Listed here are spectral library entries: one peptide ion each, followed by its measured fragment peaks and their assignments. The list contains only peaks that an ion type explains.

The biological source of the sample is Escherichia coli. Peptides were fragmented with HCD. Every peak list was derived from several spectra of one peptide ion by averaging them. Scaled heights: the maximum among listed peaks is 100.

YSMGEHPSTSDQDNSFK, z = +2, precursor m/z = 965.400
120.08,34 = imm(F)
129.10,66 = y1-18
130.09,32 = y1-17
136.08,100 = imm(Y)
147.11,47 = y1
223.11,14 = a2
235.12,16 = int. HP
251.10,19 = b2
267.11,11 = int. EH
294.18,30 = y2
324.13,12 = int. GEH
381.22,30 = y3
439.16,9 = b4
455.17,10 = int. MGEH
488.20,9 = int. PSTSD
495.26,32 = y4
496.27,10 = y4 iso1
673.29,13 = y12-17^2+
677.27,57 = a6
681.80,13 = y12^2+
687.26,13 = b6-18
705.27,58 = b6
738.34,20 = y6
802.33,11 = b7
1041.46,10 = y9
1128.48,17 = y10
1192.46,14 = b11
1193.45,10 = b11 iso1
1208.51,14 = y11-17
1225.53,91 = y11
1362.59,13 = y12
Probability correct: 0.99

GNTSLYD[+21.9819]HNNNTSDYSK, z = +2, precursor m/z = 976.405
110.07,35 = imm(H)
129.10,58 = y1-18
130.09,34 = y1-17
136.08,71 = imm(Y)
147.11,51 = y1
155.04,28 = b2-17
172.07,100 = b2
173.13,15 = int. SL-28
201.12,15 = int. SL
216.10,13 = int. NT
216.13,20 = y2-18
223.11,12 = int. YS-28
229.09,11 = int. NN
234.14,97 = y2
245.12,12 = a3
251.10,12 = int. YS
252.11,12 = int. HN
255.11,32 = b3-18
273.12,42 = b3
342.14,63 = b4-18
360.15,16 = b4
397.21,42 = y3
455.23,17 = b5-18
512.24,13 = y4
599.27,11 = y5
769.80,11 = b14-17^2+
773.31,37 = b7
778.30,19 = b14^2+
1316.51,36 = y11
1479.57,43 = y12
1480.59,23 = y12 iso1
1555.60,36 = b14
1592.66,13 = y13
Probability correct: 0.99